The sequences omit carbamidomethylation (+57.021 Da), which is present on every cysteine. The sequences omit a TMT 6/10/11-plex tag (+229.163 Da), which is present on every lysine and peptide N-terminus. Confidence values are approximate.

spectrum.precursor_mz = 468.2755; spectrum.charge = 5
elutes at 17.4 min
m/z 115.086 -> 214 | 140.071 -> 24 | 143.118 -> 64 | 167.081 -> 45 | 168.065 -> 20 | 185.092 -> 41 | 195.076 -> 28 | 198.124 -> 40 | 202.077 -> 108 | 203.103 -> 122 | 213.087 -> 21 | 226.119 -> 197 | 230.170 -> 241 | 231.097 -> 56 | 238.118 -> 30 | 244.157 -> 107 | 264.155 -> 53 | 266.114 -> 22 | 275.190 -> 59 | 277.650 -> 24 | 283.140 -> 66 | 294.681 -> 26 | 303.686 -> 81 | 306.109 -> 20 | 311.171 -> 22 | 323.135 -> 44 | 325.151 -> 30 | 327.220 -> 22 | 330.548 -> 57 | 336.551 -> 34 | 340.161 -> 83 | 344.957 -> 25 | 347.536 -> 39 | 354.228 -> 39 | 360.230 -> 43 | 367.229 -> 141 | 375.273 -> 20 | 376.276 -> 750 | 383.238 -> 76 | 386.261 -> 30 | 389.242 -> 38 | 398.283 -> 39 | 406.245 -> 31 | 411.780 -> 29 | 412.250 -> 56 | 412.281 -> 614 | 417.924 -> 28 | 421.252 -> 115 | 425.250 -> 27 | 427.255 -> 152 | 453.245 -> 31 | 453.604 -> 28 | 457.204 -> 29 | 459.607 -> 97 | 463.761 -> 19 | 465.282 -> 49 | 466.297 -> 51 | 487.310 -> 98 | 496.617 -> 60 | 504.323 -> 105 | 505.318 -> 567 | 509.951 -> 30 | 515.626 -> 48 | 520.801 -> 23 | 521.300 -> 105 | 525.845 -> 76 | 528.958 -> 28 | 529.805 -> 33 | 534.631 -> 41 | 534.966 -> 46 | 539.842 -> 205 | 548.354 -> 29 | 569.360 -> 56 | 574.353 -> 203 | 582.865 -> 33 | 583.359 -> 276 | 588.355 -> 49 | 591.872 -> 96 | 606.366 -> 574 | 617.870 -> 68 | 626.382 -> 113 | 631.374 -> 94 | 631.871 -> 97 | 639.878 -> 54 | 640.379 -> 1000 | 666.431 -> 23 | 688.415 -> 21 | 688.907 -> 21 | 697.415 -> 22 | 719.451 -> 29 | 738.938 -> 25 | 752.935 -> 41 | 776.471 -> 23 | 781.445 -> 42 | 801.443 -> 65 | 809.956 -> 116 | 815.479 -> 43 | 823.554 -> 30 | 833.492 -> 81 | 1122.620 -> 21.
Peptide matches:
  HVKPSASNPQGGITEK	confident
Mods: only the fixed ones
Explained intensity: 75%
Cleavages seen: 14 of 15
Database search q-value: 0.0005
From protein: Large ribosomal subunit protein uL24 (rplX, A0A411DNG5)
Neutral mass: 2336.341 Da
Marked peaks: [(167.081, "PS-H2O internal"), (185.092, "PS internal"), (198.124, "PQ-CO internal"), (203.103, "TE-CO internal"), (213.087, "TE-H2O internal"), (226.119, "PQ internal"), (230.170, "intact tag"), (231.097, "TE internal"), (244.157, "y2-H2O^2"), (275.190, "b3^3"), (283.140, "PQG internal"), (294.681, "y3-H2O^2"), (303.686, "y3^2"), (336.551, "b5^3"), (340.161, "NPQ internal"), (360.230, "y4^2"), (367.229, "b1"), (376.276, "y1"), (389.242, "b7^3"), (412.281, "b3^2"), (427.255, "b8^3"), (453.245, "PQGGI internal"), (457.204, "PSASN internal"), (459.607, "b9^3"), (466.297, "b2"), (487.310, "y2-H2O"), (504.323, "b5^2"), (505.318, "y2"), (520.801, "y8-H2O^2"), (521.300, "b11^3"), (529.805, "y8^2"), (539.842, "b6^2"), (574.353, "b7-H2O^2"), (583.359, "b7^2"), (588.355, "y3-H2O"), (606.366, "y3"), (631.374, "b8-H2O^2"), (631.871, "b8-NH3^2"), (640.379, "b8^2"), (688.907, "b9^2"), (719.451, "y4"), (752.935, "b10^2"), (776.471, "y5"), (781.445, "b11^2"), (801.443, "b12-NH3^2"), (809.956, "b12^2"), (815.479, "y6-H2O"), (823.554, "b3"), (833.492, "y6")]

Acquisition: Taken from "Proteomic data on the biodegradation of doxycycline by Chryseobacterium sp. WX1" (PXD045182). Sample from Chryseobacterium sp. P567. Recorded for this sample: strain: WX1; material: cells; time: 24 h; medium: doxycycline degradation medium. Enzymatic digestion was performed using trypsin. Instrument: Orbitrap Exploris 480; fragmentation: HCD.